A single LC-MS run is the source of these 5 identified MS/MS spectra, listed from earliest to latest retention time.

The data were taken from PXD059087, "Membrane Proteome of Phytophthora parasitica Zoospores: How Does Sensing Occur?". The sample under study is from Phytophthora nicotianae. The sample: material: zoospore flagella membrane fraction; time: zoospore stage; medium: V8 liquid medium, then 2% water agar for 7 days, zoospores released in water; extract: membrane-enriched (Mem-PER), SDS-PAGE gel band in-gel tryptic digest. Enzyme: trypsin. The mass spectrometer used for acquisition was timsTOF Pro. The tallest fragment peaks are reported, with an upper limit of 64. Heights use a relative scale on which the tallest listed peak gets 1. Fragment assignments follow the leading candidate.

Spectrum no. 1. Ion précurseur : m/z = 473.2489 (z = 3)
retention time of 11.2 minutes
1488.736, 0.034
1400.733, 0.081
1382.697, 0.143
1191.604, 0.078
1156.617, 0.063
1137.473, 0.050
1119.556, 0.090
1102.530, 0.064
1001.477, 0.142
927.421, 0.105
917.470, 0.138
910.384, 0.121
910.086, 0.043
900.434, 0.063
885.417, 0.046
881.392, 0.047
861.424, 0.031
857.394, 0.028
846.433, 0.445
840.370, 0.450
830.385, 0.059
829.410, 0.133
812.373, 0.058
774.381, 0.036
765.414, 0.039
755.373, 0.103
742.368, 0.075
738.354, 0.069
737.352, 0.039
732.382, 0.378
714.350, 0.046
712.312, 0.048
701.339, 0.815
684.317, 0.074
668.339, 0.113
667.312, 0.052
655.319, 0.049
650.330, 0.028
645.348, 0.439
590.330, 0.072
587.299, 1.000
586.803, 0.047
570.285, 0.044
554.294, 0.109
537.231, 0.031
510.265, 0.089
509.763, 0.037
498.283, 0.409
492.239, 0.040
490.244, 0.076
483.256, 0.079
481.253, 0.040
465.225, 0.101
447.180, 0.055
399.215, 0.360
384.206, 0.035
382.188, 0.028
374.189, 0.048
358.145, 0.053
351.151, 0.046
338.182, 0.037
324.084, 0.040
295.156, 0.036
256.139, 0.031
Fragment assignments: 399.215 -> y3 +SHR, 498.283 -> y4 +V, 645.348 -> y5 +F, 732.382 -> y6 +S, 846.433 -> y7 +N, 917.470 -> y8 +A, 509.763 -> y9^2+ +T, 1119.556 -> y10 +T, 295.156 -> y2-17, 382.188 -> y3-17, 481.253 -> y4-17, 829.410 -> y7-17, 900.434 -> y8-17, 1001.477 -> y9-17, 1102.530 -> y10-17, 586.803 -> y11-18^2+, 587.299 -> y11-17^2+, 483.256 -> b5-18, 554.294 -> b6-18, 668.339 -> b7-18, 755.373 -> b8-18
Potential peptides: {"QVATTANSFVSHR": "very strong"}

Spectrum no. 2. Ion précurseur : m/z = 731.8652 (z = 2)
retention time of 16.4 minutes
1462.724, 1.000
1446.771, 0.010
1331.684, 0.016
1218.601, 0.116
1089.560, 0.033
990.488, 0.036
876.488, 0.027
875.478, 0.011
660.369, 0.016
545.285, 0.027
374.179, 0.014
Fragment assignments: 660.369 -> y5, 990.488 -> y8 +DQS, 1089.560 -> y9 +V, 545.285 -> y9^2+, 1218.601 -> y10 +E, 1331.684 -> y11 +I, 374.179 -> b3 +MIE, 1462.724 -> precursor
Potential peptides: {"MIEVDQSLKEDR": "strong"}

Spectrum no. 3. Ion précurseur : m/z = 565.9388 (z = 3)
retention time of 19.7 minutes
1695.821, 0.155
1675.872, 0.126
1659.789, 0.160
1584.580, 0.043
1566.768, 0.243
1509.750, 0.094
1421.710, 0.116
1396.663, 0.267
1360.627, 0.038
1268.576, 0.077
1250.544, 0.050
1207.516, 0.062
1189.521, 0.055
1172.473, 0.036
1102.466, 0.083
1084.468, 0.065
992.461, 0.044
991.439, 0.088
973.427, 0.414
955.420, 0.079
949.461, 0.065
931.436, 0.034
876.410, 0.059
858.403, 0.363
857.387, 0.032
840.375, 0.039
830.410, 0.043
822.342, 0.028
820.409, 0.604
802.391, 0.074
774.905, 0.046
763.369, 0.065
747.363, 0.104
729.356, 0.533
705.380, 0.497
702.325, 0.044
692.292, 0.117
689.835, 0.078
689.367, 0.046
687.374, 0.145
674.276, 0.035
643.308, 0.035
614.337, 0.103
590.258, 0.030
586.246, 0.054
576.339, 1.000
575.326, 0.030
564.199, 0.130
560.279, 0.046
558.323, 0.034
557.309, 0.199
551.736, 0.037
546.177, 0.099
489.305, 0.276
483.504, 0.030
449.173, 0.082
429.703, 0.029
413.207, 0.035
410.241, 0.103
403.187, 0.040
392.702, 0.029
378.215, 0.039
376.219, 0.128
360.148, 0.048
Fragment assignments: 376.219 -> y3 +TQK, 489.305 -> y4 +L, 576.339 -> y5 +S, 705.380 -> y6 +E, 820.409 -> y7 +D, 949.461 -> y8 +E, 1268.576 -> y11 +FGD, 1396.663 -> y12 +K, 1509.750 -> y13 +I, 1566.768 -> y14 +G, 575.326 -> b5, 747.363 -> b7 +GD, 876.410 -> b8 +E, 991.439 -> b9 +D, 1207.516 -> b11 +ES, 558.323 -> y5-18, 687.374 -> y6-18, 802.391 -> y7-18, 931.436 -> y8-18, 689.835 -> y12-18^2+, 410.241 -> b4-18, 557.309 -> b5-18, 614.337 -> b6-18, 729.356 -> b7-18, 858.403 -> b8-18, 429.703 -> b8-18^2+, 973.427 -> b9-18, 1102.466 -> b10-18, 551.736 -> b10-18^2+, 702.325 -> b13-18^2+, 1695.821 -> precursor
Potential peptides: {"EGIKFGDEDESLTQK": "very strong"}

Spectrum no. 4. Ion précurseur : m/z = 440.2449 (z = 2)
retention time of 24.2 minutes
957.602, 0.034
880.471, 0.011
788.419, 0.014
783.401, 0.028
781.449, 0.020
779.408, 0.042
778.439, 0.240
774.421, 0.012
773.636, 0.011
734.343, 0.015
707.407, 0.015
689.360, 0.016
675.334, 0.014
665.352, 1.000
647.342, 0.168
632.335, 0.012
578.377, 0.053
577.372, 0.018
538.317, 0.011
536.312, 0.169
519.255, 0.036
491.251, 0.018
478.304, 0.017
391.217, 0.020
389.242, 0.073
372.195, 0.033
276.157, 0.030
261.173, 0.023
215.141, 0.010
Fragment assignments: 276.157 -> y2 +EK, 389.242 -> y3 +L, 536.312 -> y4 +F, 665.352 -> y5 +E, 778.439 -> y6 +L, 215.141 -> b2 +TL, 491.251 -> b4 +EF, 647.342 -> y5-18
Potential peptides: {"TLEFLEK": "very strong"}

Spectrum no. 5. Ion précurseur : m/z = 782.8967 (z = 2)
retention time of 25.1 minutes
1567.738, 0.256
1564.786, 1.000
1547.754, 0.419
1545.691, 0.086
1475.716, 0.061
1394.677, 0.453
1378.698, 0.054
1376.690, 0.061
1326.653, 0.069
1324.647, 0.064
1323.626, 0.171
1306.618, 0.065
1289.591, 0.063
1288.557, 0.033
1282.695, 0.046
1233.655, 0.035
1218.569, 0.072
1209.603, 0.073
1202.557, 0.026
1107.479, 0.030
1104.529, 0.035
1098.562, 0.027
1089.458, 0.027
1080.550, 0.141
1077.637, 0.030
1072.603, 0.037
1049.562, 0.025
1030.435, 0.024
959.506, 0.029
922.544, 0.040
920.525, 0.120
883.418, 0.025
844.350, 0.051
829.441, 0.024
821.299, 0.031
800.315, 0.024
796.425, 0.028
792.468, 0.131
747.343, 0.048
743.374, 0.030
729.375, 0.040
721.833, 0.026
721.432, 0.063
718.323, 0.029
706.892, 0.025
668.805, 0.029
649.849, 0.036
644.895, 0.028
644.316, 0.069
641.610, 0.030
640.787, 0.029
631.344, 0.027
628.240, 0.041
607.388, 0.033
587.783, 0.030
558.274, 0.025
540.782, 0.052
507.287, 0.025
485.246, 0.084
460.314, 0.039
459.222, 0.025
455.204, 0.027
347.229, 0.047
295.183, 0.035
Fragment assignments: 347.229 -> y3 +SIK, 460.314 -> y4 +I, 607.388 -> y5 +F, 721.432 -> y6 +N, 792.468 -> y7 +A, 920.525 -> y8 +Q, 1080.550 -> y9 +C[+57.0215], 540.782 -> y9^2+, 1209.603 -> y10 +E, 1323.626 -> y11 +N, 1394.677 -> y12 +A, 485.246 -> b5, 844.350 -> b8 +C[+57.0215]QA, 1218.569 -> b11 +NFI, 1306.618 -> y11-17, 1376.690 -> y12-18, 1475.716 -> y13-18, 628.240 -> b6-17, 1288.557 -> b12-17, 1564.786 -> precursor
Potential peptides: {"AVANEC[+57.0215]QANFISIK": "very strong"}